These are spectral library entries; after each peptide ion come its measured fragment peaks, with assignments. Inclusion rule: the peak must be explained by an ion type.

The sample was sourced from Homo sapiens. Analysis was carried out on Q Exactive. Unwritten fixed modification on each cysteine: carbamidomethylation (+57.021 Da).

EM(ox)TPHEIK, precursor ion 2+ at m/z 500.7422
mz:70.066, int:257, ion:Imm-P; mz:74.061, int:236, ion:Imm-T; mz:84.045, int:238, ion:Imm-E-H2O; mz:84.081, int:536, ion:Imm-K-NH3; mz:86.097, int:386, ion:Imm-L/I;
mz:102.055, int:263, ion:a1; mz:110.071, int:337, ion:Imm-H; mz:129.102, int:859, ion:y1-H2O; mz:130.086, int:447, ion:y1-NH3; mz:147.113, int:999, ion:y1;
mz:213.086, int:165, ion:b2-CH4SO; mz:235.118, int:256, ion:internal PH; mz:259.074, int:793, ion:b2-H2O; mz:260.196, int:598, ion:y2; mz:267.107, int:124, ion:internal HE;
mz:277.085, int:264, ion:b2; mz:312.179, int:275, ion:y5++; mz:353.696, int:209, ion:y6-H2O++; mz:360.123, int:248, ion:b3-H2O; mz:364.162, int:232, ion:internal PHE;
mz:371.230, int:203, ion:y3-H2O; mz:389.239, int:242, ion:y3; mz:491.737, int:638, ion:precursor-H2O++; mz:526.298, int:371, ion:y4; mz:623.350, int:796, ion:y5;
mz:723.275, int:182, ion:b6-H2O; mz:724.397, int:313, ion:y6
Match probability: 0.99

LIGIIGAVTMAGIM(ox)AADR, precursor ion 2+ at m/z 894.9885
mz:143.117, int:96, ion:internal IG-CO; mz:171.112, int:105, ion:internal IG; mz:175.118, int:192, ion:y1; mz:199.180, int:352, ion:a2; mz:227.176, int:364, ion:b2;
mz:242.150, int:101, ion:internal IGA; mz:284.196, int:999, ion:b3; mz:341.218, int:178, ion:internal GIIG; mz:369.284, int:569, ion:a4; mz:397.280, int:446, ion:b4;
mz:685.357, int:97, ion:y7-CH4SO; mz:749.360, int:199, ion:y7; mz:750.353, int:109, ion:y7 M+1; mz:820.395, int:229, ion:y8; mz:951.436, int:101, ion:y9;
mz:988.490, int:255, ion:y10-CH4SO; mz:1052.490, int:450, ion:y10; mz:1087.563, int:172, ion:y11-CH4SO; mz:1088.548, int:100, ion:y11-CH4SO M+1; mz:1151.548, int:230, ion:y11;
mz:1215.616, int:427, ion:y13-CH4SO; mz:1279.610, int:746, ion:y13; mz:1328.695, int:253, ion:y14-CH4SO
Match probability: 0.99

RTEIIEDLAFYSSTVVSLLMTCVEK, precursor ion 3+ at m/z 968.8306
mz:201.122, int:87, ion:internal TV; mz:251.102, int:142, ion:internal YS; mz:276.154, int:113, ion:y2; mz:375.223, int:79, ion:y3; mz:398.173, int:126, ion:internal FYS;
mz:485.765, int:126, ion:b8++; mz:500.283, int:104, ion:b4; mz:521.283, int:387, ion:b9++; mz:535.255, int:384, ion:y4; mz:594.815, int:378, ion:b10++;
mz:613.365, int:143, ion:b5; mz:636.301, int:439, ion:y5; mz:676.347, int:268, ion:b11++; mz:676.845, int:306, ion:b11++ M+1; mz:710.859, int:81, ion:b12-H2O++;
mz:719.866, int:225, ion:b12++; mz:767.339, int:518, ion:y6; mz:804.901, int:139, ion:b14-H2O++; mz:854.419, int:196, ion:b15-H2O++; mz:857.433, int:250, ion:b7;
mz:880.423, int:501, ion:y7; mz:970.523, int:206, ion:b8; mz:993.515, int:241, ion:y8; mz:1041.556, int:999, ion:b9; mz:1080.539, int:612, ion:y9;
mz:1179.612, int:630, ion:y10; mz:1188.623, int:878, ion:b10; mz:1278.683, int:222, ion:y11; mz:1351.687, int:207, ion:b11; mz:1438.732, int:94, ion:b12;
mz:1553.779, int:118, ion:y14; mz:1608.781, int:100, ion:b14-H2O; mz:1626.800, int:76, ion:b14
Match probability: 0.99

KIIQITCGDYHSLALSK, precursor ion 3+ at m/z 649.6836
mz:136.075, int:972, ion:Imm-Y; mz:147.112, int:999, ion:y1; mz:201.122, int:453, ion:y4-NH3++; mz:234.144, int:563, ion:y2; mz:242.187, int:395, ion:b2;
mz:355.232, int:416, ion:internal IIQ; mz:459.755, int:632, ion:y8++; mz:618.384, int:690, ion:y6; mz:676.312, int:714, ion:y12++; mz:788.382, int:625, ion:y14-NH3++;
mz:800.905, int:428, ion:b14++; mz:1029.536, int:497, ion:b9; mz:1192.579, int:358, ion:b10; mz:1351.623, int:457, ion:y12
Match probability: 0.99